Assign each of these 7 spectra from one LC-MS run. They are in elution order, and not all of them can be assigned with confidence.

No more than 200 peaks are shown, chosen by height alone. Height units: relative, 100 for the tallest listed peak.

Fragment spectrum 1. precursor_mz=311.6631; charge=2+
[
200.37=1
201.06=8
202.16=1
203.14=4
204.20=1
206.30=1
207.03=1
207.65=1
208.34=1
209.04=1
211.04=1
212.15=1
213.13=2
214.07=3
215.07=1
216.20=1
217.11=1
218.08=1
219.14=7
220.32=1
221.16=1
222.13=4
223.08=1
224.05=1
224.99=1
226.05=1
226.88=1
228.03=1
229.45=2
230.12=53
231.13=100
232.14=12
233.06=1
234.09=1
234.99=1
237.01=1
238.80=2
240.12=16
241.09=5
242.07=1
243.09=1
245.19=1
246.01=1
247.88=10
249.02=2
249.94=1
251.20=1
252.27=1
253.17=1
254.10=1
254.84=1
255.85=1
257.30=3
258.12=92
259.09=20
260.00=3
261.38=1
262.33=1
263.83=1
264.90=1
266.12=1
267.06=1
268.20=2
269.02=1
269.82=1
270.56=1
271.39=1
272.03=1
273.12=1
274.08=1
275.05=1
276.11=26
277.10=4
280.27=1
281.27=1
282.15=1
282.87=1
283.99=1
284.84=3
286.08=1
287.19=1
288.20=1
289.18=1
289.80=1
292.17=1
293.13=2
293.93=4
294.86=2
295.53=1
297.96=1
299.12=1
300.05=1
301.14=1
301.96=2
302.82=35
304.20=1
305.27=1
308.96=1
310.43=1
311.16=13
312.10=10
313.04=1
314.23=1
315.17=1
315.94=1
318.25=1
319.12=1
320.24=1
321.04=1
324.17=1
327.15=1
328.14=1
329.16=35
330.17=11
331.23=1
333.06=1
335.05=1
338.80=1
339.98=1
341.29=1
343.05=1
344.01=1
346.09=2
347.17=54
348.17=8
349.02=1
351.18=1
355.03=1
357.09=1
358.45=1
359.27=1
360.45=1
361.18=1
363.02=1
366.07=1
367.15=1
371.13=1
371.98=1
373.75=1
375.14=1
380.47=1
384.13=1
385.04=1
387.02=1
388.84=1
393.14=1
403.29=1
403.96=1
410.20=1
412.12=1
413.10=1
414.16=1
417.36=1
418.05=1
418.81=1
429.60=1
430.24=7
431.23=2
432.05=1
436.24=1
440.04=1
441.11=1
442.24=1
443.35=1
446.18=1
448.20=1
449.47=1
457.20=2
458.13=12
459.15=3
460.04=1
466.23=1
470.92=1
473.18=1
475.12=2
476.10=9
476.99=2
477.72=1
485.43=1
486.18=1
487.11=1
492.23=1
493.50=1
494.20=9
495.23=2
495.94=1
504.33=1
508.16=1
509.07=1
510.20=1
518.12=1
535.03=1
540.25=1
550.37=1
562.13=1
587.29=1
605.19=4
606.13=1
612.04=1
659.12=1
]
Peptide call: unassigned

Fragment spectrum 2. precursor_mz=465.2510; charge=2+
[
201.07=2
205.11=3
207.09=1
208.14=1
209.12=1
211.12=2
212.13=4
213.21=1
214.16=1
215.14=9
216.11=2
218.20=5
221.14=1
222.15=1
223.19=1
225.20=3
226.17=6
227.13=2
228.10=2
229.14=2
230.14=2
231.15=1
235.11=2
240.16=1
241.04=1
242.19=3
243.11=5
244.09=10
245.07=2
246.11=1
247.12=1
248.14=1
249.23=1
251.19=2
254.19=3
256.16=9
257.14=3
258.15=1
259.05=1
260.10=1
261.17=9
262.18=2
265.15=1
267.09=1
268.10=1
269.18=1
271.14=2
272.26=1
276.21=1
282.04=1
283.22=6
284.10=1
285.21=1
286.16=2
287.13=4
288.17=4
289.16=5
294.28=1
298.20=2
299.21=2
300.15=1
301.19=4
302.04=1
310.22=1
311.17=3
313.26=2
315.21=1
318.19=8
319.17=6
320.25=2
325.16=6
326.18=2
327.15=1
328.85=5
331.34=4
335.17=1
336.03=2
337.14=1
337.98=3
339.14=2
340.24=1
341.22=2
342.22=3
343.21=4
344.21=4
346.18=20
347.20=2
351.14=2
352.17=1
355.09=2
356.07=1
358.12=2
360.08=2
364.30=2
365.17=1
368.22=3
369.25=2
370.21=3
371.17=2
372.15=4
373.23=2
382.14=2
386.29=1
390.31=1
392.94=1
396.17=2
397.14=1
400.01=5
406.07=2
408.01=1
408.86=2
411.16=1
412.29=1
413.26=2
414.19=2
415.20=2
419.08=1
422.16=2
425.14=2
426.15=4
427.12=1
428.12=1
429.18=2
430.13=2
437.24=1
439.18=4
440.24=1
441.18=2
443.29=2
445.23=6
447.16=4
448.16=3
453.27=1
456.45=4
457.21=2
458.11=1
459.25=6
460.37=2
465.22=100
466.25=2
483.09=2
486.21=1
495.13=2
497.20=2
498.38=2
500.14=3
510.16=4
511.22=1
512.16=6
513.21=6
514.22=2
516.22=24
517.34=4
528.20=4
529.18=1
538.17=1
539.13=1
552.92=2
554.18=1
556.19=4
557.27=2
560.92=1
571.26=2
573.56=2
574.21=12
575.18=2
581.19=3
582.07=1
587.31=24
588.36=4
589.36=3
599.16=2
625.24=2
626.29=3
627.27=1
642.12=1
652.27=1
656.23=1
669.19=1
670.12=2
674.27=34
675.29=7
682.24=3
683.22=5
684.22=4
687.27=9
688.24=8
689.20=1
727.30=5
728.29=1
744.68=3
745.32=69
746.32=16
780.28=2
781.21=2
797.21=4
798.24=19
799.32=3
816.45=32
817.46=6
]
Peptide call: ELLENSPK
Probability: 0.80
Next best: none in contention
Peak assignments:
- a_2, 215.14
- y_2-H2O, 226.17
- b_2, 243.11
- y_2, 244.09
- y_4, 445.23
- y_5, 574.21
- y_5 iso1, 575.18
- y_6, 687.27

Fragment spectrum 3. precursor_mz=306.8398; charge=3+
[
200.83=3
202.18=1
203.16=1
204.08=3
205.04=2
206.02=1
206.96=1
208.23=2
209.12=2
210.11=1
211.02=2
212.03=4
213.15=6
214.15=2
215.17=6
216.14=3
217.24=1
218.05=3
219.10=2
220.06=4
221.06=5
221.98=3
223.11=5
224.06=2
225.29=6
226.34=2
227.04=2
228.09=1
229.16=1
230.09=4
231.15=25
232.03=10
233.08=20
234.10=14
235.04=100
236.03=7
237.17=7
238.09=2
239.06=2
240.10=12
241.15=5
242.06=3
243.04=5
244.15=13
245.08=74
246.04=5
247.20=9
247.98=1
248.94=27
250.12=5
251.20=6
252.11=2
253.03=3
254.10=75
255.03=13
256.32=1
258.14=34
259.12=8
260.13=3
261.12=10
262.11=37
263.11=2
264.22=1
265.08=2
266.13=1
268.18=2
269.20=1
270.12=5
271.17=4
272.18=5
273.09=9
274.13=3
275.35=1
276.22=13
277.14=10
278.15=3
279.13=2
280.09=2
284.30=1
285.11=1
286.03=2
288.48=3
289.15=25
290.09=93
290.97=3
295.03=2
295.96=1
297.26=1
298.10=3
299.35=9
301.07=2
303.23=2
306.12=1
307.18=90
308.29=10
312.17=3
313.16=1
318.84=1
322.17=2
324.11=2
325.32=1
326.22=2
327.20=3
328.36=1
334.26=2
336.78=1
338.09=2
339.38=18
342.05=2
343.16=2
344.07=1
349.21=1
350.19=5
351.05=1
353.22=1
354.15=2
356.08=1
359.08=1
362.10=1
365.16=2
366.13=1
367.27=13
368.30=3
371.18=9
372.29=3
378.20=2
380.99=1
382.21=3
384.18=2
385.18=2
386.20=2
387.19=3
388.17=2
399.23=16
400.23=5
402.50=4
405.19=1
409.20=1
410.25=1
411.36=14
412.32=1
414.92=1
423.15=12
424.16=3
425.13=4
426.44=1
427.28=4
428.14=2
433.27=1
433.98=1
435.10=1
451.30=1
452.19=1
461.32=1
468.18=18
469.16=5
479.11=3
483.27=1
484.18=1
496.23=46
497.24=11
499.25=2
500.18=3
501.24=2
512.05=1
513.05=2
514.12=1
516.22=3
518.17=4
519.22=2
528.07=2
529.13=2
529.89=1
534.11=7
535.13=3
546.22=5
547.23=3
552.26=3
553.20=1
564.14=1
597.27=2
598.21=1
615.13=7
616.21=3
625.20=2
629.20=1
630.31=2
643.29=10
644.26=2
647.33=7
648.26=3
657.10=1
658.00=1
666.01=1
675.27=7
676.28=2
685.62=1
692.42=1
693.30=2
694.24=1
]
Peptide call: none found

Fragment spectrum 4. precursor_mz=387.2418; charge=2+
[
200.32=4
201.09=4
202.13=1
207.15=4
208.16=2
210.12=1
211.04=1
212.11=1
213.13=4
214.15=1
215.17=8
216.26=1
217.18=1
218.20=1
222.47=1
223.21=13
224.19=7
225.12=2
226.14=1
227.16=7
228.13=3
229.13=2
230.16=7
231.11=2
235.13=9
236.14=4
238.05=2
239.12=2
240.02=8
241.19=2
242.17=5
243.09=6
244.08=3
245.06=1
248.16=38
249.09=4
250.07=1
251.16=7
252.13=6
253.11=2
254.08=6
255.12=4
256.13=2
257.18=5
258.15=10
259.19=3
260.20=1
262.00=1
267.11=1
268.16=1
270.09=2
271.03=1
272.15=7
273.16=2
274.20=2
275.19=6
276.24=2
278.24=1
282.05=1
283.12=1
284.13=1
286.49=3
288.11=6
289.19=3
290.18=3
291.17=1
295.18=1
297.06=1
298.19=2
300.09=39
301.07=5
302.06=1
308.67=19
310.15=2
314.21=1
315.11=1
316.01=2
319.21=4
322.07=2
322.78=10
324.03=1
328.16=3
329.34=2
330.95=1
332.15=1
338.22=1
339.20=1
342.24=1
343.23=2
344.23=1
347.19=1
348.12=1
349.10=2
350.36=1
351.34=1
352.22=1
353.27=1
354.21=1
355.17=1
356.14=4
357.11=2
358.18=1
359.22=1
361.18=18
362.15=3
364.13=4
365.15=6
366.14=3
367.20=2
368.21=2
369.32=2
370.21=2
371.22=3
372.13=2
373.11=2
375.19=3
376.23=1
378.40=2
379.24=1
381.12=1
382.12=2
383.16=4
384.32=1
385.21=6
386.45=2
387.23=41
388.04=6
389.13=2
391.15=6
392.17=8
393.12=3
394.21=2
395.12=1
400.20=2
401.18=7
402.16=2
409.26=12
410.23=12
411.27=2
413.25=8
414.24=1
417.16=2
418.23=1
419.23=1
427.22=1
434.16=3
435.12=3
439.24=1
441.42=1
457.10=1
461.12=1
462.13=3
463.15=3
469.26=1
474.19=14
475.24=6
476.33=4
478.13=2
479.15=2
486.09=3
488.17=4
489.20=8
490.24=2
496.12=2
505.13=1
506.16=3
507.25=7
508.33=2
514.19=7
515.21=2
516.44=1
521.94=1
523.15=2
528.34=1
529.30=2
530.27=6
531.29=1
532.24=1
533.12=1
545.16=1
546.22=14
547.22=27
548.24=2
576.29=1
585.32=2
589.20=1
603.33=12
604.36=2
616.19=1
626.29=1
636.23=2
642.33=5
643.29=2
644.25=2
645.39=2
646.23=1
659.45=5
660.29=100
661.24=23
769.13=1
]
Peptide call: IGEIITK
Probability: 0.55
Next best: LIGETLK [0.25]
Peak assignments, taking the likeliest candidate:
- y_2, 248.16
- a_3, 272.15
- b_3, 300.09
- y_3, 361.18
- y_3 iso1, 362.15
- b_4, 413.25
- b_4 iso1, 414.24
- y_4, 474.19
- y_4 iso1, 475.24
- y_5-H2O, 585.32
- y_5, 603.33
- y_5 iso1, 604.36
- y_6-H2O, 642.33
- y_6-H2O iso1, 643.29
- y_6, 660.29
- y_6 iso1, 661.24

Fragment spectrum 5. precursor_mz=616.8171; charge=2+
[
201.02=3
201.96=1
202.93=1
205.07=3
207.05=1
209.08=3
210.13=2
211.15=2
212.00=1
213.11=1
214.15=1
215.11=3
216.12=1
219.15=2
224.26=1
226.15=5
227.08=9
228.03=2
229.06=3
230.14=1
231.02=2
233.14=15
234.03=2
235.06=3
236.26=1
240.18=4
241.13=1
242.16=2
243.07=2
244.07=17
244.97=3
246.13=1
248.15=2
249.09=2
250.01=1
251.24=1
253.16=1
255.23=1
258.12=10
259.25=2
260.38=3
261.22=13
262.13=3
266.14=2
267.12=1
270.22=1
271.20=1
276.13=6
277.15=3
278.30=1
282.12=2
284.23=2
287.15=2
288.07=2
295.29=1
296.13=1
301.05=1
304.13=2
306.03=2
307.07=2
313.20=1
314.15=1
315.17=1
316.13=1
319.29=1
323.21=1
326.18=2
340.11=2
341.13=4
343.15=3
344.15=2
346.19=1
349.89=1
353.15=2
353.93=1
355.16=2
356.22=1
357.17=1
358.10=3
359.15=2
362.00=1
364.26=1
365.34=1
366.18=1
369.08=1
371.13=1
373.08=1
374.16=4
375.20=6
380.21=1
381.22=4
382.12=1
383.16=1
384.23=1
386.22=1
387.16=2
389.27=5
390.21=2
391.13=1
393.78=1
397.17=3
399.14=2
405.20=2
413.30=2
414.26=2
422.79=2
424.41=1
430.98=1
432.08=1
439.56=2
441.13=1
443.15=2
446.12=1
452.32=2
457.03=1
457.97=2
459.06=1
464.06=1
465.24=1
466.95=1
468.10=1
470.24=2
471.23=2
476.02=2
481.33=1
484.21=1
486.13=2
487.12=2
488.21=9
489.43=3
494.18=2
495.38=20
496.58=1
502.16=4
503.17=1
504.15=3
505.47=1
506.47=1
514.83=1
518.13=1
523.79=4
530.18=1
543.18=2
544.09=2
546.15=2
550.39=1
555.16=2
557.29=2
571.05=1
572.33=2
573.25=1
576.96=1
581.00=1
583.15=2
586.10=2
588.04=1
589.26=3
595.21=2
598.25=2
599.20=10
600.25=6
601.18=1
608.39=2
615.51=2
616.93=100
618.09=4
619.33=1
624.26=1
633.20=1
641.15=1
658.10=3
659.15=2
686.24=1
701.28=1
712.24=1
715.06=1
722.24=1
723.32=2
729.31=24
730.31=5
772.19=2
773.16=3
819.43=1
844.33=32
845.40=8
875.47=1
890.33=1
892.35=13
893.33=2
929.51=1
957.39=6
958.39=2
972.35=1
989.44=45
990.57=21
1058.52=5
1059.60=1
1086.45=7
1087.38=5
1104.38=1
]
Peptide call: DQPYIQIAER
Probability: 0.95
Next best: none in contention
Chemical formula: C54H85N15O18 | Matched intensity: 29% | Residues the ladder does not order: D1-Q2, I5-Q6
Peak assignments:
- b_2-H2O, 226.15
- b_2-NH3, 227.08
- b_2, 244.07
- y_2, 304.13
- b_3, 341.13
- y_3, 375.20
- b_4-NH3, 487.12
- y_4, 488.21
- y_8^2, 495.38
- b_4, 504.15
- b_5-H2O or y_5-NH3, 599.20
- y_6, 729.31
- y_6 iso1, 730.31
- y_7, 892.35
- y_7 iso1, 893.33
- y_8, 989.44
- y_8 iso1, 990.57
- b_9, 1058.52
- b_9 iso1, 1059.60

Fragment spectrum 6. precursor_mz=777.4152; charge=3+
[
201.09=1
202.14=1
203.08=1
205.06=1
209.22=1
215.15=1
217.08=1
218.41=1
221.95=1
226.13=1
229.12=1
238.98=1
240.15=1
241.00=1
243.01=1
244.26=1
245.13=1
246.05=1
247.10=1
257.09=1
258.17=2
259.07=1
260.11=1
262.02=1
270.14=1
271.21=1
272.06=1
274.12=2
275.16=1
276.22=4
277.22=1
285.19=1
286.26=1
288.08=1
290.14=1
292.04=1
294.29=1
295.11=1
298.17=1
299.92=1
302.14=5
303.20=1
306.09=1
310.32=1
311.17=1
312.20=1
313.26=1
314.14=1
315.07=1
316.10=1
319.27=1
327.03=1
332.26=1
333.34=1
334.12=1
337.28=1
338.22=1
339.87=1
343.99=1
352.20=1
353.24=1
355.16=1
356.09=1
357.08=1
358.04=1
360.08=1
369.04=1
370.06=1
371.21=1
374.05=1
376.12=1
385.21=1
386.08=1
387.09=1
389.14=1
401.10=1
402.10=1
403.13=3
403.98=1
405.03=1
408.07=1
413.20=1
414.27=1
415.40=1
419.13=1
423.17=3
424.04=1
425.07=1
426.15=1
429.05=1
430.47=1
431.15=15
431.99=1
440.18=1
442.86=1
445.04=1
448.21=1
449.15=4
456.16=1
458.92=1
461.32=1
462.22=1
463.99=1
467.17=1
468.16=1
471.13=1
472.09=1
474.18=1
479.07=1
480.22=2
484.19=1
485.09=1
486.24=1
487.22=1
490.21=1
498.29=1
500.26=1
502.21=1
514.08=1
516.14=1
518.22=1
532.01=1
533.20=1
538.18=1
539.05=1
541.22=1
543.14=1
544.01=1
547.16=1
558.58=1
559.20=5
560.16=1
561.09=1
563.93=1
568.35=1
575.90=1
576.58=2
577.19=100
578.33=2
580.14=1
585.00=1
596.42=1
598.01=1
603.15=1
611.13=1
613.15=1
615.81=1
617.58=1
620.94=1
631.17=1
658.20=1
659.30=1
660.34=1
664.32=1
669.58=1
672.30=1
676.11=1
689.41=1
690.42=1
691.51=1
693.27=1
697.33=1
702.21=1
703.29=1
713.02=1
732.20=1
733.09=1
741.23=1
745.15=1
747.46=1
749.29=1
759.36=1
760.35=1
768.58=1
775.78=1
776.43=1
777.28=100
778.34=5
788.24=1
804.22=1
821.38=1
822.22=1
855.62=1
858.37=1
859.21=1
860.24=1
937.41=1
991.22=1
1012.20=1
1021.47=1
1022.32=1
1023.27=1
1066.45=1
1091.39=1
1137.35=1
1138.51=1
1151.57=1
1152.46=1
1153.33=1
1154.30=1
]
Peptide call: no confident match

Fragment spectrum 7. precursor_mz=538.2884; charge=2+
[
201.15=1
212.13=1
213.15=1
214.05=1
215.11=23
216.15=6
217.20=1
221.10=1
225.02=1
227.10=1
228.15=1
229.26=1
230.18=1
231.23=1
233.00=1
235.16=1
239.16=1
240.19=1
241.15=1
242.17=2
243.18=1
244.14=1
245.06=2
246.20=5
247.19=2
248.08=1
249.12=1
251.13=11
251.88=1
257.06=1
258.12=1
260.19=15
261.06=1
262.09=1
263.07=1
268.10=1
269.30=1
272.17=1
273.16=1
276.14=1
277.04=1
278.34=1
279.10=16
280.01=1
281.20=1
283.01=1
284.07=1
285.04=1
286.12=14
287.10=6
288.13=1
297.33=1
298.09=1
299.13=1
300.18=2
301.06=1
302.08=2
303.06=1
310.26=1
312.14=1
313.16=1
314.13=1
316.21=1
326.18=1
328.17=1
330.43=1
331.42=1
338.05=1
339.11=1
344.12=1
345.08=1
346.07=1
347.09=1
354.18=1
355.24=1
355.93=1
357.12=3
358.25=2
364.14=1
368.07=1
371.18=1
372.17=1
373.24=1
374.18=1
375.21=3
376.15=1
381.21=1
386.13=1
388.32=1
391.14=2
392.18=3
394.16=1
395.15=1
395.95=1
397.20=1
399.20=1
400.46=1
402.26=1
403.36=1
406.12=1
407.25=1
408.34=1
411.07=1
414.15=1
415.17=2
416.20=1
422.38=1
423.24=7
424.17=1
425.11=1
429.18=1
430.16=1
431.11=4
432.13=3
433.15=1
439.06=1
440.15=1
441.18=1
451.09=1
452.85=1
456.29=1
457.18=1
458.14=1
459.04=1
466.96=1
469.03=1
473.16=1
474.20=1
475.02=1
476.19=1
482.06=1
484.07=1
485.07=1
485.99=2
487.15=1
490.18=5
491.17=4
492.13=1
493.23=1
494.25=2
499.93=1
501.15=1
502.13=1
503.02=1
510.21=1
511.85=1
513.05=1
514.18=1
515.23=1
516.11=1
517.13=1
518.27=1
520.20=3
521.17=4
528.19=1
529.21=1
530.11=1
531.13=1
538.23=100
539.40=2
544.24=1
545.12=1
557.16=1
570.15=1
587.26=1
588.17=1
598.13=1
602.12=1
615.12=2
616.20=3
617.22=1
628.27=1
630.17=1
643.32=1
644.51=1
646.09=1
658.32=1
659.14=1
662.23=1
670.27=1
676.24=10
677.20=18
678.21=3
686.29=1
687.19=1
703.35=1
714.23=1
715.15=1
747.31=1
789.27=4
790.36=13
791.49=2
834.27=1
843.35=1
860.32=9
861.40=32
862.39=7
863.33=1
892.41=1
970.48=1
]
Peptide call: unidentified

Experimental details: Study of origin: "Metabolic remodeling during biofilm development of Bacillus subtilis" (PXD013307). The sample was sourced from Bacillus subtilis subsp. subtilis NCIB 3610 = ATCC 6051 = DSM 10. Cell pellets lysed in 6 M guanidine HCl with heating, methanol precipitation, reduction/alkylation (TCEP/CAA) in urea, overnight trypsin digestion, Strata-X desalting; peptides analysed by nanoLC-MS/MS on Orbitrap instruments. Conditions of this sample: strain: NCIB 3610; material: pellicle biofilm cells; time: 32 h. Cleaved with trypsin. The peptide ions were fragmented by HCD. The fragment scans are low resolution (about ±0.5 m/z).